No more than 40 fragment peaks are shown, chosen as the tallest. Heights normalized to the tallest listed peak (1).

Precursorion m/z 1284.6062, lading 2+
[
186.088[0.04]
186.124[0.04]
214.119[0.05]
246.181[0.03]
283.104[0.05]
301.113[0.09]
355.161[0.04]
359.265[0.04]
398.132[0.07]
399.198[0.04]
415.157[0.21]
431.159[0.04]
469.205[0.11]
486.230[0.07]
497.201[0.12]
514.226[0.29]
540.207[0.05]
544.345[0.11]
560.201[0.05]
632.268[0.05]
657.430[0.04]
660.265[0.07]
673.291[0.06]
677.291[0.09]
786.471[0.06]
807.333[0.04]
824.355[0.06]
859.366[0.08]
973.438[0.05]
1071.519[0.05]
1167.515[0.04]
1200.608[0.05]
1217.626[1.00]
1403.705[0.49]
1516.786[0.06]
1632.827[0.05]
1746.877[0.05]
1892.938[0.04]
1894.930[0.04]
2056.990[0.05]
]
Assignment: DGQNVYFNDIWPSMDEINALVK
Match confidence: 0.90
Not ruled out: none found
Modified residues: none
Mass error: -0.9 ppm
Explained intensity: 41%
Backbone bonds with an ion: 10 of 21
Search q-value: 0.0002
Protein match: Aconitate hydratase A (citB, P09339)
Protein positions: 593-614
Species: Bacillus subtilis
Measured neutral mass: 2567.198 Da
Residues whose order the peaks leave open: D1-Q3, N8-D15, N18-A19, V21-K22
What each peak is:
| m/z | ion |
|---|---|
| 246.181 | y2 |
| 283.104 | b3-H2O |
| 301.113 | b3 |
| 359.265 | y3 |
| 398.132 | b4-NH3 |
| 399.198 | GQNV internal |
| 415.157 | b4 |
| 431.159 | PSMD internal |
| 486.230 | a5 |
| 497.201 | b5-NH3 |
| 514.226 | b5 |
| 540.207 | YFND internal |
| 544.345 | y5 |
| 560.201 | PSMDE internal |
| 657.430 | y6 |
| 660.265 | b6-NH3 |
| 673.291 | PSMDEI internal |
| 677.291 | b6 |
| 786.471 | y7 |
| 807.333 | b7-NH3 |
| 824.355 | b7 |

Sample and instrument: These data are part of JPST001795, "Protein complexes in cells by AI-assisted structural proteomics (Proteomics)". Organism of origin: Bacillus subtilis subsp. subtilis str. 168. In-cell crosslinking mass spectrometry (DSSO crosslinker) and co-fractionation mass spectrometry were combined to identify protein–protein interactions in Bacillus subtilis 168. The interactions were then modelled with AlphaFold-Multimer. A whole-cell label-free proteome of untreated cells was used to estimate protein abundance. Sample details: strain: 168. The protein sample was treated with trypsin for digestion. Acquired on Q Exactive.